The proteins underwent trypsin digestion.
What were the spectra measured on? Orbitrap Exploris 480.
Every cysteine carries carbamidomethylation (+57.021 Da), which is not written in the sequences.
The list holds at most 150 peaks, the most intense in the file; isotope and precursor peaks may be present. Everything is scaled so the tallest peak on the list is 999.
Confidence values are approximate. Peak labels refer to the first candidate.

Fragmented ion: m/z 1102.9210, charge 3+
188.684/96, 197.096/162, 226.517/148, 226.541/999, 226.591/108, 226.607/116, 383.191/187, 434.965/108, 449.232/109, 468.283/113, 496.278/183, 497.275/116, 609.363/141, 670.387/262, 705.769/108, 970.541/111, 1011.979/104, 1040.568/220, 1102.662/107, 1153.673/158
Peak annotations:
- 670.387: y6
- 1040.568: y10
- 1153.673: y11 +I
- 383.191: b4
- 496.278: b5 +L
- 609.363: b6 +L
- 468.283: a5
Plausible peptides:
1. [Gln->pyro-Glu]-QLTGLLWNLSSTDELKEELIADALPVLADR	0.60
2. none of these	0.40
Measured neutral mass: 3305.741 Da